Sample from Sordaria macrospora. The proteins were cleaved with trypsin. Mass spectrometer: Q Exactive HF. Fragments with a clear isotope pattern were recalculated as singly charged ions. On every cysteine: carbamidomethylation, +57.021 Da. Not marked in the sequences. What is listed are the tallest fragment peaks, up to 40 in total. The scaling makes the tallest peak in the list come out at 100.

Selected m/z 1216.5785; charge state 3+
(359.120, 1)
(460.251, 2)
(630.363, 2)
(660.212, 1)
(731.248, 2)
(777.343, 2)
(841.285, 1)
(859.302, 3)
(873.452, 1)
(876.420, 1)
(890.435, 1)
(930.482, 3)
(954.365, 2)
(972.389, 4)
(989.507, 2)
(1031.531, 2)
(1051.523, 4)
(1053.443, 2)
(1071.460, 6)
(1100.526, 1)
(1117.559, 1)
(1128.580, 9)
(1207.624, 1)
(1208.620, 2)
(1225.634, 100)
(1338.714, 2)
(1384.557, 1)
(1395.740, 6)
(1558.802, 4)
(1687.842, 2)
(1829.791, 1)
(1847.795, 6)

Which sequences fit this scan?
DQGDDEAQLVDESFLNALEYGLPPTGGWGLGIDR (high, 99%)

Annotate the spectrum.
mz,ion
460.251,y4
630.363,y6
660.212,b6
731.248,b7
859.302,b8
873.452,y8
930.482,y9
972.389,b9
1031.531,y10
1053.443,b10-18
1071.460,b10
1128.580,y11
1207.624,y12-18
1225.634,y12
1338.714,y13
1384.557,b13-18
1395.740,y14
1558.802,y15
1687.842,y16
1829.791,b17-18
1847.795,b17

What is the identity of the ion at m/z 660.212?
The ion at m/z 660.212 is b6, corresponding to the first 6 residues (DQGDDE), charge 1+.

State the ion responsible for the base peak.
For m/z 1225.634, the assignment is y12: the last 12 residues (PPTGGWGLGIDR), charge 1+.